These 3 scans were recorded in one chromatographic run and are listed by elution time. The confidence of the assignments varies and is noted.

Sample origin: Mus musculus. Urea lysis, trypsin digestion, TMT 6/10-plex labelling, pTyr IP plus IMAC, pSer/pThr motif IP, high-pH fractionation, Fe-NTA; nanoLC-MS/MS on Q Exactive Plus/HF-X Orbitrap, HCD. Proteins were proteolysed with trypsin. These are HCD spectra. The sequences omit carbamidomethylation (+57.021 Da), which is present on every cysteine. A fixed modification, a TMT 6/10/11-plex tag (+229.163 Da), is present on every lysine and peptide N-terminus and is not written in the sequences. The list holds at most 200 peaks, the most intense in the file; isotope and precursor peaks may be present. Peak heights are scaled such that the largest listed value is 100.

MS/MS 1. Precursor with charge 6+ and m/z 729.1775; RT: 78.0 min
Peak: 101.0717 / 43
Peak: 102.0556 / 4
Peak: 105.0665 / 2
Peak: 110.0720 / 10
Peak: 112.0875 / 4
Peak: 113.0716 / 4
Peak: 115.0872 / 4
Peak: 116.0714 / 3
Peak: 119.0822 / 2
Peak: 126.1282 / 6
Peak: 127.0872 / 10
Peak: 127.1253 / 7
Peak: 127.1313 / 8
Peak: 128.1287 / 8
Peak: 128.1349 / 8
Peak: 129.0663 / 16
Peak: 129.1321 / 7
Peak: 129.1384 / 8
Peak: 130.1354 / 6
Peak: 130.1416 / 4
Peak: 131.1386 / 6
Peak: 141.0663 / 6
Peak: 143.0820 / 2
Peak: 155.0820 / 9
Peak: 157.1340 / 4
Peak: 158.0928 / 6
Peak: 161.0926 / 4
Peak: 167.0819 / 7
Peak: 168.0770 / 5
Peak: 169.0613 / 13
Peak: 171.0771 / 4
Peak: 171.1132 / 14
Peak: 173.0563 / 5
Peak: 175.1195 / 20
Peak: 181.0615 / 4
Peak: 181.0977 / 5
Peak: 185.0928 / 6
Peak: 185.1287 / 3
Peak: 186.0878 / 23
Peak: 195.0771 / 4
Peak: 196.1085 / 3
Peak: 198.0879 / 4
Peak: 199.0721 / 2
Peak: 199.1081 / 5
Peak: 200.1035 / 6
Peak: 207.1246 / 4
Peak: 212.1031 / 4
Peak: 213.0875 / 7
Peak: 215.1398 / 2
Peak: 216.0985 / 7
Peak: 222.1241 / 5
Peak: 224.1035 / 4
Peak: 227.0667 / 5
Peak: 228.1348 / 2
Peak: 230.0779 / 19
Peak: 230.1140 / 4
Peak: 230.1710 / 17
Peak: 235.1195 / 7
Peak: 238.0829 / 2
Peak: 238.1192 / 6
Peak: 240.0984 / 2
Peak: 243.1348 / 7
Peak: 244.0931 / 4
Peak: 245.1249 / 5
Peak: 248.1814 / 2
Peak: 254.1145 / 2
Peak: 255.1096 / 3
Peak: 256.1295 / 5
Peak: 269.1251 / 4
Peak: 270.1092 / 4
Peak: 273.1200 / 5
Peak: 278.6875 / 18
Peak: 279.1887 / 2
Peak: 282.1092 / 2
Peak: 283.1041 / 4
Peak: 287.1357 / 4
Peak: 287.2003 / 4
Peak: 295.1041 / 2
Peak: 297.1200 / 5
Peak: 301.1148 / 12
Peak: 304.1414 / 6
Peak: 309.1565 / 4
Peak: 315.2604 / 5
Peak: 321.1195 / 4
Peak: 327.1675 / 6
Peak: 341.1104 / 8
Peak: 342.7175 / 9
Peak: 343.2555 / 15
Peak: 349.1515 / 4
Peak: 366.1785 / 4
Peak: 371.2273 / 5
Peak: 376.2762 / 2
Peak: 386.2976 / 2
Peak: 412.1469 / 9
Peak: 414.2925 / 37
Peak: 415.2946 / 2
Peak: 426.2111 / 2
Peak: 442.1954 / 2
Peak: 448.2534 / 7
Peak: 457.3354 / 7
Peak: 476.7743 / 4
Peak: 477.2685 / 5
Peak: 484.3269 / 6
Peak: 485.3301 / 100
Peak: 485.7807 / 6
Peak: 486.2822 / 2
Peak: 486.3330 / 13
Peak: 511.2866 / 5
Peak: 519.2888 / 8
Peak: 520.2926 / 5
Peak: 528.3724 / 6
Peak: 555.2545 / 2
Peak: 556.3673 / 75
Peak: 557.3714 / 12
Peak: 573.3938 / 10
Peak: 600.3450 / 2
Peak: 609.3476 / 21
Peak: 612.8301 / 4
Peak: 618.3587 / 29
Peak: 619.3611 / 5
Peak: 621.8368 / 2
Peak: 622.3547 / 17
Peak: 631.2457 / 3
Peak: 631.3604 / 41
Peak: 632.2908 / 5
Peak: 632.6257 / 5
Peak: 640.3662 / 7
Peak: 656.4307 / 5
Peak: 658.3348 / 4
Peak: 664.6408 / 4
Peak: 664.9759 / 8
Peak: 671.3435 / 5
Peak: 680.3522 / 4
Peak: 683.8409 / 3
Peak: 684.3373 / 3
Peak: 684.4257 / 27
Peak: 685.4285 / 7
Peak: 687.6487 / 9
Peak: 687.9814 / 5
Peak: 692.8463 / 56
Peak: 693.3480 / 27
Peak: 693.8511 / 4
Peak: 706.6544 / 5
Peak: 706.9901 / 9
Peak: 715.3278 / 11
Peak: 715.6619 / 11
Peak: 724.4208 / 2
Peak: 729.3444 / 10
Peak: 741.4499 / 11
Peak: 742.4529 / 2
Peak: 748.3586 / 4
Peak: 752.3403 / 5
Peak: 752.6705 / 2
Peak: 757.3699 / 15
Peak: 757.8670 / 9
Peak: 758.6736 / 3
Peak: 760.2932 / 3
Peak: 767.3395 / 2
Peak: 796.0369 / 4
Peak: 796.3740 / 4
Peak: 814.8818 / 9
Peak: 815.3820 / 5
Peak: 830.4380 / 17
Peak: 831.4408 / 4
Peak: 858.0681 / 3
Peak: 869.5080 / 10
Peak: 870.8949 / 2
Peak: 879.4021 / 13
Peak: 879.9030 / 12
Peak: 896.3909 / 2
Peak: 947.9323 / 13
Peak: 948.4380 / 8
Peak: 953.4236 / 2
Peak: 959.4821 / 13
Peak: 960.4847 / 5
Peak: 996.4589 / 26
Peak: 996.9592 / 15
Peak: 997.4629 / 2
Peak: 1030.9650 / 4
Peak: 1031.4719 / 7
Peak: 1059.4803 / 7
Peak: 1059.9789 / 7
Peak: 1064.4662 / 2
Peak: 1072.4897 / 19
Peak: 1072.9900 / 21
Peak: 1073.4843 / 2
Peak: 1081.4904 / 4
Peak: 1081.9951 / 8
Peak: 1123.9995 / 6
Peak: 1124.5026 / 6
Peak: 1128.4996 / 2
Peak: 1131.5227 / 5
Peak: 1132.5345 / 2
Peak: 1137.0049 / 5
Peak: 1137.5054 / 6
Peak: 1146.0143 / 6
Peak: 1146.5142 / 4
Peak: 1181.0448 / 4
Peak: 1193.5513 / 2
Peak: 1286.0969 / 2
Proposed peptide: LAAAQGQTSQGPTQDGGALETS(ph)PHEDEPRGDEPDVASVSR
Match confidence: 0.80
Close rivals: LAAAQGQTS(ph)QGPTQDGGALETSPHEDEPRGDEPDVASVSR, probability 0.05; LAAAQGQTSQGPTQDGGALET(ph)SPHEDEPRGDEPDVASVSR, probability 0.05
Annotation (top candidate):
m/z 485.3301: b3
m/z 556.3673: b4
m/z 692.8463: y13(2+)
m/z 101.0717: imm(Q)
m/z 414.2925: b2
m/z 618.3587: y6
m/z 684.4257: b5
m/z 693.3480: y13(2+)+i
m/z 996.4589: y18(2+)
m/z 186.0878: internal QG
m/z 175.1195: y1
m/z 230.0779: internal DGG
m/z 830.4380: y8
m/z 230.1710: intact tag
m/z 129.0663: internal GA
m/z 996.9592: y18(2+)+i
m/z 757.3699: y14(2+)
m/z 343.2555: b1
m/z 171.1132: internal VA
m/z 879.4021: y16(2+)
m/z 959.4821: y9
m/z 486.3330: b3+i
m/z 947.9323: y17(2+)
m/z 879.9030: y16(2+)+i
m/z 301.1148: internal QDG
m/z 557.3714: b4+i
m/z 741.4499: b6
m/z 110.0720: imm(H)
m/z 127.0872: internal GP-28
m/z 869.5080: b7
m/z 155.0820: internal GP
m/z 814.8818: y15(2+)
m/z 757.8670: y14(2+)+i
m/z 128.1349: reporter
m/z 128.1287: reporter
m/z 519.2888: y5
m/z 948.4380: y17(2+)+i
m/z 129.1384: reporter
m/z 127.1313: reporter
m/z 1081.9951: y20-98(2+)+i
m/z 664.9759: y18(3+)+i
m/z 127.1253: reporter
m/z 213.0875: internal PD
m/z 129.1321: reporter
m/z 448.2534: y4
m/z 216.0985: internal SQ
m/z 243.1348: internal LE
m/z 235.1195: internal PH
m/z 685.4285: b5+i
m/z 457.3354: a3
m/z 1031.4719: y19-98(2+)+i
m/z 238.1192: internal GPT-18
m/z 130.1354: reporter
m/z 528.3724: a4
m/z 126.1282: reporter
m/z 131.1386: reporter
m/z 200.1035: internal AQ
m/z 158.0928: y1-17
m/z 327.1675: internal PTQ
m/z 1146.0143: y21-98(2+)
m/z 185.0928: internal PD-28
m/z 619.3611: y6+i
m/z 1131.5227: y11
m/z 199.1081: internal PT
m/z 632.6257: y17(3+)+i
m/z 656.4307: a5
m/z 815.3820: y15(2+)+i
m/z 632.2908: y17(3+)
m/z 273.1200: internal SQG
m/z 256.1295: internal GPT
m/z 245.1249: y2-17
m/z 181.0977: internal PT-18
m/z 960.4847: y9+i
m/z 173.0563: internal DG
m/z 315.2604: a1
m/z 520.2926: y5+i
m/z 102.0556: imm(E)
m/z 831.4408: y8+i
m/z 198.0879: internal SQ-18
m/z 212.1031: internal QT-18
m/z 115.0872: internal AA-28
m/z 1030.9650: y19-98(2+)
m/z 207.1246: internal PH-28
m/z 230.1140: internal QT
m/z 244.0931: internal QD
m/z 130.1416: reporter
m/z 287.1357: internal GQT
m/z 112.0875: imm(R-17)
m/z 309.1565: internal PTQ-18
m/z 1146.5142: y21-98(2+)+i
m/z 157.1340: internal AL-28
m/z 693.8511: y13(2+)+2i
m/z 748.3586: y14-18(2+)
m/z 664.6408: y18(3+)
m/z 269.1251: internal GQT-18
m/z 1081.4904: y20-98(2+)
m/z 683.8409: y13-18(2+)
m/z 255.1096: internal SQG-18
m/z 684.3373: y13-18(2+)+i
m/z 185.1287: internal AL
m/z 426.2111: internal PRGD
m/z 415.2946: b2+i
m/z 1132.5345: y11+i
m/z 442.1954: internal PTQD
m/z 600.3450: y6-18
m/z 724.4208: b6-17
m/z 386.2976: a2
m/z 870.8949: y16-17(2+)
m/z 143.0820: internal AA
m/z 215.1398: internal LE-28
m/z 742.4529: b6+i
m/z 896.3909: y25(3+)
m/z 997.4629: y18(2+)+2i
m/z 555.2545: internal PRGDE

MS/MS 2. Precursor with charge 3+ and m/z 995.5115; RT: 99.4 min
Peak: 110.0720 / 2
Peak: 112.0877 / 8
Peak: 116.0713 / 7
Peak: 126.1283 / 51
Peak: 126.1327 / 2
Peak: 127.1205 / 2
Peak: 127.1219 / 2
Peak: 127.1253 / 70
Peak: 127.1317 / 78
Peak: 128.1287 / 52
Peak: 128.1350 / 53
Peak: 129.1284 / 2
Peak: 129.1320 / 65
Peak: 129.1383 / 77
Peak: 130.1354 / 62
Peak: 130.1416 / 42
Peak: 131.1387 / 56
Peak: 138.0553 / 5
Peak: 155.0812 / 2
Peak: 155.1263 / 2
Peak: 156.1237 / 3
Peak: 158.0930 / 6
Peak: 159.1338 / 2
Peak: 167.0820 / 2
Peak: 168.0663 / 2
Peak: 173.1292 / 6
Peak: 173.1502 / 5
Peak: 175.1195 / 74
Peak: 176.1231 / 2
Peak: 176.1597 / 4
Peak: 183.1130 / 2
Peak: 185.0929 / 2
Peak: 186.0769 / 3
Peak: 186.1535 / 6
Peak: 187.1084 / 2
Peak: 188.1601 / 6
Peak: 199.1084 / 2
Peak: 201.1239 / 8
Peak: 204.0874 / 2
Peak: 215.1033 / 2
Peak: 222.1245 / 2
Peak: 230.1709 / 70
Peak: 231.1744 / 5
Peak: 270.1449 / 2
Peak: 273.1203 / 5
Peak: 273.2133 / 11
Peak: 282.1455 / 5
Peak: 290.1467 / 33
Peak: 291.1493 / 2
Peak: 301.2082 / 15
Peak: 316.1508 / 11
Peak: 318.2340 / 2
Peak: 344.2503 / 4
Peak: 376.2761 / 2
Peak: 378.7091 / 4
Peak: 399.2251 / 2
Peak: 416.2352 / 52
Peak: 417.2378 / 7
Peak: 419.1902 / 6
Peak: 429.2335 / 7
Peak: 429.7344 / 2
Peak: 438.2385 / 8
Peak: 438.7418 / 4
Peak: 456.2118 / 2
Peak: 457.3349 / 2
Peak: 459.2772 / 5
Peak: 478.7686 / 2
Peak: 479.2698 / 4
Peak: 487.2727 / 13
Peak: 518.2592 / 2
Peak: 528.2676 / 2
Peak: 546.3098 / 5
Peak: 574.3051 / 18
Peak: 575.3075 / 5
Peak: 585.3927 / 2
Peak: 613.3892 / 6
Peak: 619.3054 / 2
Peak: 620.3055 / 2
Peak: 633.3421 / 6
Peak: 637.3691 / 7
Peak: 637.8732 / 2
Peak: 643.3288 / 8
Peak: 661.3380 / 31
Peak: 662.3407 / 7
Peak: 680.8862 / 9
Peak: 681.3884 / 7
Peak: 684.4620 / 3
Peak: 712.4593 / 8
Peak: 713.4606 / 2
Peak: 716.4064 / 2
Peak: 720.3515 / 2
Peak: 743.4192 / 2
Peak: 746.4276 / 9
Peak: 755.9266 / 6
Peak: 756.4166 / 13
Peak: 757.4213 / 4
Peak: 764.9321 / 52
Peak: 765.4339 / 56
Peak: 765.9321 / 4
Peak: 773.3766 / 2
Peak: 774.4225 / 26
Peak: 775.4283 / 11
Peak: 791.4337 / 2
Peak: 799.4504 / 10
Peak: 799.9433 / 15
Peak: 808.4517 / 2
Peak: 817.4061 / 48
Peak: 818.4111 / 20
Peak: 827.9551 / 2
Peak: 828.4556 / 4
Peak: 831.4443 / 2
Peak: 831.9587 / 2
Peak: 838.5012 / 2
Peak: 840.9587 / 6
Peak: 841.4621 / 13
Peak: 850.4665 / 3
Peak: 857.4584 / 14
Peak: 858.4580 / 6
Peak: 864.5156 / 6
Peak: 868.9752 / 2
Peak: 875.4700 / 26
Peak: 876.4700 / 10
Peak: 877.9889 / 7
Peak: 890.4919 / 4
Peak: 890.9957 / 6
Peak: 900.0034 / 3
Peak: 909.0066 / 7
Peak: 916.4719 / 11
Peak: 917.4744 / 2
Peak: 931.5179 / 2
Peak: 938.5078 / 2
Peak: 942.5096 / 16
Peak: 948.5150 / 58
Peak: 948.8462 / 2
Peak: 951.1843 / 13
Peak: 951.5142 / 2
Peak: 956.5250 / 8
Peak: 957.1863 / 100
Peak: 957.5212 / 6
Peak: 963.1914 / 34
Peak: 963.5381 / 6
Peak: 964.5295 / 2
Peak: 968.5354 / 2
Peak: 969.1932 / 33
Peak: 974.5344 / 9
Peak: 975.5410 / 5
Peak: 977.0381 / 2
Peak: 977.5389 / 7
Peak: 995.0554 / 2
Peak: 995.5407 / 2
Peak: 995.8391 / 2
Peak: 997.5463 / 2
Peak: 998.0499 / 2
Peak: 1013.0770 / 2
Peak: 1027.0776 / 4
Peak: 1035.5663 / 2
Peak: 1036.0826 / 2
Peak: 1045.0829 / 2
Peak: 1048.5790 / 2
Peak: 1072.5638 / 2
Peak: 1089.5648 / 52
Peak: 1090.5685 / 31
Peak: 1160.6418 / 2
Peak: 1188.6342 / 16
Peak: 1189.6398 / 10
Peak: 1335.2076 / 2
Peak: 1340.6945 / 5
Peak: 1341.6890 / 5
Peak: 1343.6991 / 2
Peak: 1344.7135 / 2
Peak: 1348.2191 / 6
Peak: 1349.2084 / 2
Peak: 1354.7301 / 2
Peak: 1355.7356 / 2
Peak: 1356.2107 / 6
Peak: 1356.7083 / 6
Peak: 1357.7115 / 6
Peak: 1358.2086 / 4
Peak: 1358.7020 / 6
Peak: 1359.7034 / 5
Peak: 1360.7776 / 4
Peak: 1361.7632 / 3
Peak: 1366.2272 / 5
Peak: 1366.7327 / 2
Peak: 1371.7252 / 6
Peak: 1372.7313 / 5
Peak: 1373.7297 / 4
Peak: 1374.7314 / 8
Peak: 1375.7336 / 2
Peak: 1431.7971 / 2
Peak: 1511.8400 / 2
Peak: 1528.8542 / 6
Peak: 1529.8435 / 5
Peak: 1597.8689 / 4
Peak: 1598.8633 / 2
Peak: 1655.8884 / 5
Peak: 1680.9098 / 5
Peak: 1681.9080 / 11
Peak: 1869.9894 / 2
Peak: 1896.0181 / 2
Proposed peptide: ADASSLTVDVTS(ph)PASKVPTTVEDR
Match confidence: 0.98
Annotation:
m/z 127.1317: reporter
m/z 129.1383: reporter
m/z 175.1195: y1
m/z 230.1709: intact tag
m/z 127.1253: reporter
m/z 129.1320: reporter
m/z 130.1354: reporter
m/z 765.4339: y12(2+)+i
m/z 131.1387: reporter
m/z 128.1350: reporter
m/z 416.2352: b2
m/z 128.1287: reporter
m/z 1089.5648: b9
m/z 764.9321: y12(2+)
m/z 126.1283: reporter
m/z 817.4061: y7
m/z 130.1416: reporter
m/z 290.1467: y2
m/z 1090.5685: b9+i
m/z 661.3380: b5
m/z 875.4700: b7
m/z 774.4225: b6
m/z 818.4111: y7+i
m/z 574.3051: b4
m/z 1188.6342: b10
m/z 301.2082: b1
m/z 857.4584: b7-18
m/z 487.2727: b3
m/z 756.4166: b6-18
m/z 775.4283: b6+i
m/z 273.2133: a1
m/z 916.4719: y8
m/z 316.1508: internal TVD
m/z 799.4504: y13-98(2+)
m/z 876.4700: b7+i
m/z 1189.6398: b10+i
m/z 974.5344: b8
m/z 680.8862: y10(2+)
m/z 746.4276: a6
m/z 712.4593: internal PASKV
m/z 112.0877: imm(R-17)
m/z 956.5250: b8-18
m/z 643.3288: b5-18
m/z 201.1239: internal SL
m/z 429.2335: internal LTVD
m/z 417.2378: b2+i
m/z 662.3407: b5+i
m/z 681.3884: y10(2+)+i
m/z 637.3691: y9(2+)
m/z 755.9266: y12-18(2+)
m/z 957.5212: b8-18+i
m/z 613.3892: internal PASK
m/z 158.0930: y1-17
m/z 173.1292: internal SL-28
m/z 1528.8542: y12
m/z 633.3421: a5
m/z 858.4580: b7-18+i
m/z 419.1902: y3
m/z 273.1203: y2-17
m/z 975.5410: b8+i
m/z 231.1744: intact tag+i
m/z 459.2772: a3
m/z 575.3075: b4+i
m/z 546.3098: a4
m/z 1597.8689: y13-98
m/z 757.4213: b6-18+i
m/z 1360.7776: y10
m/z 765.9321: y12(2+)+2i
m/z 291.1493: y2+i
m/z 176.1231: y1+i
m/z 399.2251: internal VPTT
m/z 199.1084: internal PT
m/z 126.1327: reporter
m/z 215.1033: internal VD
m/z 1511.8400: y12-17
m/z 187.1084: internal VD-28
m/z 917.4744: y8+i
m/z 619.3054: y5
m/z 1598.8633: y13-98+i
m/z 1431.7971: y11
m/z 716.4064: y11(2+)
m/z 713.4606: internal PASKV+i
m/z 1160.6418: a10
m/z 518.2592: y4
m/z 127.1205: reporter
m/z 637.8732: y9(2+)+i
m/z 720.3515: y6
m/z 129.1284: reporter
m/z 127.1219: reporter
m/z 457.3349: internal KV
m/z 528.2676: internal PTTVE
m/z 183.1130: internal SL-18

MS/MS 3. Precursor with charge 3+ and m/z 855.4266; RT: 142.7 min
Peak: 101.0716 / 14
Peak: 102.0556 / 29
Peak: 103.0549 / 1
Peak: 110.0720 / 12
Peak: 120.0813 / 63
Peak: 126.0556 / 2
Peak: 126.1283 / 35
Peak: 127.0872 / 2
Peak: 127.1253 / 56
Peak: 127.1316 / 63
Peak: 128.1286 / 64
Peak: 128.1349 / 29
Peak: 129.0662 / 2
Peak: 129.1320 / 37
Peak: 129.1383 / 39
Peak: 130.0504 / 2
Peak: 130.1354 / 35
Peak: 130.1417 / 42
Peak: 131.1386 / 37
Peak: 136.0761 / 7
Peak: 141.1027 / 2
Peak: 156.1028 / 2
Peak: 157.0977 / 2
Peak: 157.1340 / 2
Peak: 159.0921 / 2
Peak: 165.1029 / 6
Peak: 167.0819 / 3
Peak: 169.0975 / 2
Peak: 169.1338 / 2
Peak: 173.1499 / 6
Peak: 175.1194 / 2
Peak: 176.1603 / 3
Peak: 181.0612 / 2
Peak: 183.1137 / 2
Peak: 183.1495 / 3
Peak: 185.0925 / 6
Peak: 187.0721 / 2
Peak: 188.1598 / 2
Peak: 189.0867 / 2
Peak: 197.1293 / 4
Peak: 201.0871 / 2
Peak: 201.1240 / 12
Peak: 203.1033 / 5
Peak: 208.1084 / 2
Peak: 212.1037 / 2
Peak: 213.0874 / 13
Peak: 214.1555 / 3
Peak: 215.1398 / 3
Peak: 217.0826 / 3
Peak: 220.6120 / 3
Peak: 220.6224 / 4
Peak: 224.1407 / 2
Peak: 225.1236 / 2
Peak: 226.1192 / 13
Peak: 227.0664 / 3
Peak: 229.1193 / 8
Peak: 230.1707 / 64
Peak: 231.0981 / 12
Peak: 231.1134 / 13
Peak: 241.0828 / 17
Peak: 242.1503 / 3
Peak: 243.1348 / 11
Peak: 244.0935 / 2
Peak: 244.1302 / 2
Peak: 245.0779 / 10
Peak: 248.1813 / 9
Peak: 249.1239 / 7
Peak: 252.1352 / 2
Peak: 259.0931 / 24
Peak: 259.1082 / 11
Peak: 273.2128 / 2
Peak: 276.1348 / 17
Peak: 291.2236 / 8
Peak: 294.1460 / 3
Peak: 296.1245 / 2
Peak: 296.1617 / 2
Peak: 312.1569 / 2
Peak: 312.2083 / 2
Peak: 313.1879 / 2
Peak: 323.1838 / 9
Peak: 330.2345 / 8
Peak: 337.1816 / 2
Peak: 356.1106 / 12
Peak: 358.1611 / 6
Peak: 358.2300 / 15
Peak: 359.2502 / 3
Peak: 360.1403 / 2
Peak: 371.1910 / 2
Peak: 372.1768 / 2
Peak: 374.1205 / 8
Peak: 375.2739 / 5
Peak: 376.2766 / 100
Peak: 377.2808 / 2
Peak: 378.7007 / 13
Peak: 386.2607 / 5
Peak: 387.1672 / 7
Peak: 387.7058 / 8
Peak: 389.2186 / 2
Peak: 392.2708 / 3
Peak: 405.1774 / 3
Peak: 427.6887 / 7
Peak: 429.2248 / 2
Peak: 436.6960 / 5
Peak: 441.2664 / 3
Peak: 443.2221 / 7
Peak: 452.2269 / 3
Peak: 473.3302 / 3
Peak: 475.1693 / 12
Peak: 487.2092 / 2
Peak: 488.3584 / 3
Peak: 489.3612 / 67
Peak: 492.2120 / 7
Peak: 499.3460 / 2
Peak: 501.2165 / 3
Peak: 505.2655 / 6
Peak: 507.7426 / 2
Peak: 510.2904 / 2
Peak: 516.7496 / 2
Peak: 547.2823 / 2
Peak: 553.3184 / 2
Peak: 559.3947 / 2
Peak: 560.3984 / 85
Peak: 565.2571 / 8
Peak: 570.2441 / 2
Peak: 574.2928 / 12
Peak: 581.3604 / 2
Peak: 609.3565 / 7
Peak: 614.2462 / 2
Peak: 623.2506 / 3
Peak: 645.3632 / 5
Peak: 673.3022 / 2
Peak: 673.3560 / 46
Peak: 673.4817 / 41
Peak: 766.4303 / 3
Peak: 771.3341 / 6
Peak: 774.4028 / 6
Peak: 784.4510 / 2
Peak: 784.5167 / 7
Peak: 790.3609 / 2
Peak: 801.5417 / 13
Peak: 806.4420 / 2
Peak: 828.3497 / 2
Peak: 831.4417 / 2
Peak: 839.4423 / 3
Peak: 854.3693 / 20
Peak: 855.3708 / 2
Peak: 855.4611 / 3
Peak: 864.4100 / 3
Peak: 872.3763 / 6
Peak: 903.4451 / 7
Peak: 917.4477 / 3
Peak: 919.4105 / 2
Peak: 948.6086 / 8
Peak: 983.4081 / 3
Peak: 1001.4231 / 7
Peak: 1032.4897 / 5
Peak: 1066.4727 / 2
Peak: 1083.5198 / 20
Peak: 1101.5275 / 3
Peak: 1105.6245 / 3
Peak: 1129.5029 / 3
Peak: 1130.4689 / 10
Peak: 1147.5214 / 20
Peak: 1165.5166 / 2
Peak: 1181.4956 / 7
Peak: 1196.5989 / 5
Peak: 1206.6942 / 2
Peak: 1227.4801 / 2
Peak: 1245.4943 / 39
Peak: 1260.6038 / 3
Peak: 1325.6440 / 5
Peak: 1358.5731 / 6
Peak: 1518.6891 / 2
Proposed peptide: QM(ox)S(ph)VTEEDLEEFQLALK
Match confidence: 0.99
Annotation:
m/z 376.2766: y1
m/z 560.3984: y3
m/z 489.3612: y2
m/z 128.1286: reporter
m/z 230.1707: intact tag
m/z 127.1316: reporter
m/z 120.0813: imm(F)
m/z 127.1253: reporter
m/z 673.3560: b4-98
m/z 130.1417: reporter
m/z 673.4817: y4
m/z 1245.4943: b8
m/z 129.1383: reporter
m/z 131.1386: reporter
m/z 129.1320: reporter
m/z 126.1283: reporter
m/z 130.1354: reporter
m/z 102.0556: imm(E)
m/z 128.1349: reporter
m/z 259.0931: internal EE
m/z 1147.5214: b8-98
m/z 241.0828: internal EE-18
m/z 276.1348: internal FQ
m/z 358.2300: b1
m/z 101.0716: imm(Q)
m/z 213.0874: internal TE-18
m/z 801.5417: y5
m/z 574.2928: b3-98
m/z 231.0981: internal TE
m/z 201.1240: internal VT
m/z 356.1106: internal EED-18
m/z 475.1693: internal TEED
m/z 243.1348: internal LE
m/z 245.0779: internal ED
m/z 1130.4689: b7
m/z 948.6086: y6
m/z 374.1205: internal EED
m/z 330.2345: a1
m/z 229.1193: internal DL
m/z 387.1672: internal EFQ-18
m/z 903.4451: b6-98
m/z 1181.4956: b8-64
m/z 784.5167: y5-17
m/z 1001.4231: b6
m/z 774.4028: b5-98
m/z 358.1611: internal EDL
m/z 1358.5731: b9
m/z 505.2655: b2
m/z 872.3763: b5
m/z 771.3341: b4
m/z 203.1033: internal TE-28
m/z 1032.4897: b7-98
m/z 242.1503: internal QL
m/z 1260.6038: b9-98
m/z 359.2502: y1-17
m/z 983.4081: b6-18
m/z 217.0826: internal ED-28
m/z 227.0664: internal ED-18
m/z 441.2664: b2-64
m/z 405.1774: internal EFQ
m/z 215.1398: internal LE-28
m/z 214.1555: internal QL-28
m/z 183.1137: internal VT-18
m/z 1518.6891: b11-98
m/z 1066.4727: b7-64
m/z 360.1403: internal TEE
m/z 1227.4801: b8-18
m/z 313.1879: internal QLA
m/z 1206.6942: y8
m/z 389.2186: internal FQL
m/z 372.1768: internal LEE
m/z 377.2808: y1+i
m/z 225.1236: internal LE-18